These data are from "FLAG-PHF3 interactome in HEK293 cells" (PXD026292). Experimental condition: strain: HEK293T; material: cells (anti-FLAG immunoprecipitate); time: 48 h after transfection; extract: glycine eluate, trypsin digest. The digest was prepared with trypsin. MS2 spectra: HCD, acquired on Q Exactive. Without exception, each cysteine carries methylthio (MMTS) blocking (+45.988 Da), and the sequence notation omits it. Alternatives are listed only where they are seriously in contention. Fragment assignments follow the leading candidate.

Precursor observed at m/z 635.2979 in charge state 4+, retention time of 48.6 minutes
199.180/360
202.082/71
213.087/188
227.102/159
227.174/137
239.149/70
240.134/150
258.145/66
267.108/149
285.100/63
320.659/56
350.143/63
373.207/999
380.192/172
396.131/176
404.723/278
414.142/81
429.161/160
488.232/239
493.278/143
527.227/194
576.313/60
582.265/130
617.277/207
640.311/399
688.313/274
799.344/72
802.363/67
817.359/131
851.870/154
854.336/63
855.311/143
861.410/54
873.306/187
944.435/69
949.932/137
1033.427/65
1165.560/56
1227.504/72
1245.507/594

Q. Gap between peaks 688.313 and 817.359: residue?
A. The spacing comes out at 129.046. That corresponds to glutamate (E), residue mass 129.043.

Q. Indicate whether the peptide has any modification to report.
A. Yes: oxidation on M5.

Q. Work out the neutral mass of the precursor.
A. It comes to 2537.162 Da, via (m/z − 1.00728) × 4.

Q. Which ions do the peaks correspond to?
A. 373.207 = y(3) +PEK | 488.232 = y(4) +D | 617.277 = y(5) +E | 688.313 = y(6) +A | 817.359 = y(7) +E | 1033.427 = y(9) +TD | 1245.507 = y(11) +PD | 851.870 = y(15)²⁺ | 949.932 = y(17)²⁺ +PV | 227.174 = b(2) +IL | 493.278 = b(4) +EH | 640.311 = b(5) +M(ox) | 320.659 = b(5)²⁺ | 1165.560 = b(10) | 861.410 = b(15)²⁺ | 258.145 = y(2)-H2O | 799.344 = y(7)-H2O | 1227.504 = y(11)-H2O | 576.313 = b(5)-CH4SO | 199.180 = a(2) | 202.082 = internal-SN | 213.087 = internal-PD | 227.102 = internal-PE | 267.108 = internal-EH | 285.100 = internal-HM(ox) | 380.192 = internal-LEH | 396.131 = internal-EHM(ox)-H2O | 414.142 = internal-EHM(ox) | 429.161 = internal-PDTD | 527.227 = internal-LEHM(ox)

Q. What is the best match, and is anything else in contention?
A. ILEHM(ox)PVSNQKPDTDEAEDPEK, probability 0.99

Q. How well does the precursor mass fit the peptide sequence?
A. The theoretical m/z is 635.2971, which gives an error of +1.3 ppm.

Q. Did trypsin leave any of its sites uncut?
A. No.

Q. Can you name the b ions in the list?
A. b2, b4, b5, b10 and b15.